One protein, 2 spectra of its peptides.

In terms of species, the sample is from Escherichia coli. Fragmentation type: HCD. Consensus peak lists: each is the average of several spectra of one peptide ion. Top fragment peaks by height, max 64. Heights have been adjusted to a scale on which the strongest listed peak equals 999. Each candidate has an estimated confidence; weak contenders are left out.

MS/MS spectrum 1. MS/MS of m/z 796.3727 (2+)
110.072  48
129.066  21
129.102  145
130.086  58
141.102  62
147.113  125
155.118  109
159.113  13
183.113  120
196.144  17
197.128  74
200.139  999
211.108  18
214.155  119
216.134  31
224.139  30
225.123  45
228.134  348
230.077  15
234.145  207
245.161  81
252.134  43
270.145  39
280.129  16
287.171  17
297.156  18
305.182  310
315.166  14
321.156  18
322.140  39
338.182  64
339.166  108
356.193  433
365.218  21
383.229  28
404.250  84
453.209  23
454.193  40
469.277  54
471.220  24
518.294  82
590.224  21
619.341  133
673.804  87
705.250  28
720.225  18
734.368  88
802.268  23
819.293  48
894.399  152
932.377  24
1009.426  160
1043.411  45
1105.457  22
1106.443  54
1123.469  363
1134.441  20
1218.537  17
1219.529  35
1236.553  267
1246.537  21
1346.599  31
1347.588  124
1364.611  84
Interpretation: NIQLNDC[+57.0215]DTNVASK
Certainty: confident
Peak identities:
129.10	y1-H2O
130.09	y1-NH3
147.11	y1
200.14	a2
211.11	b2-NH3
216.13	y2-H2O
228.13	b2
230.08	internal ND
234.15	y2
287.17	y3-H2O
297.16	internal TNV-H2O
305.18	y3
315.17	internal TNV
338.18	b3-H2O
339.17	b3-NH3
356.19	b3
404.25	y4
469.28	b4
471.22	internal QLND
518.29	y5
619.34	y6
673.80	y12-H2O²⁺
734.37	y7
894.40	y8
1009.43	y9
1105.46	y10-H2O
1106.44	y10-NH3
1123.47	y10
1218.54	y11-H2O
1219.53	y11-NH3
1236.55	y11
1346.60	y12-H2O
1347.59	y12-NH3
1364.61	y12

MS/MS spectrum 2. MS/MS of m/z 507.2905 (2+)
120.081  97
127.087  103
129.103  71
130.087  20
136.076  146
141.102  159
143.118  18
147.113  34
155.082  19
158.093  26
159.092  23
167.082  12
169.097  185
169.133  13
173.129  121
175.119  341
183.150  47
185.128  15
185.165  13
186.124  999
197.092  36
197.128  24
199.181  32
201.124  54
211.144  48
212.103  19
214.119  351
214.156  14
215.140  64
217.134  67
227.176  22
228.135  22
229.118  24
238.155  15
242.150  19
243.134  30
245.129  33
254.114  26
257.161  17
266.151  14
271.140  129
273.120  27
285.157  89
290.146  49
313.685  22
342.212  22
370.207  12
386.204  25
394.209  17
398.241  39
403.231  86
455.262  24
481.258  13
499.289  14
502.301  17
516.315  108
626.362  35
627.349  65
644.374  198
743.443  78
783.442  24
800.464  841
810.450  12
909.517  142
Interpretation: NVGVQILDR
Certainty: confident
Peak identities:
158.09	y1-NH3
175.12	y1
186.12	a2
197.09	b2-NH3
199.18	internal IL-CO
201.12	internal LD-CO
214.12	b2
214.16	internal QI-CO
227.18	internal IL
228.14	internal VQ
229.12	internal LD
242.15	internal QI
254.11	b3-NH3
271.14	b3
273.12	y2-NH3
285.16	internal GVQ
290.15	y2
313.69	y5-H2O²⁺
342.21	a4
370.21	b4
386.20	y3-NH3
398.24	internal GVQI
403.23	y3
499.29	y4-NH3
516.32	y4
626.36	y5-H2O
627.35	y5-NH3
644.37	y5
743.44	y6
783.44	y7-NH3
800.46	y7

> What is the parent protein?
Type-1 fimbrial protein, A chain (fimA, P04128).

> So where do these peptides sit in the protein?
NIQLNDCDTNVASK (78-91), NVGVQILDR (121-129).

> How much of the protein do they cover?
13% of the protein: 23 of 182 residues.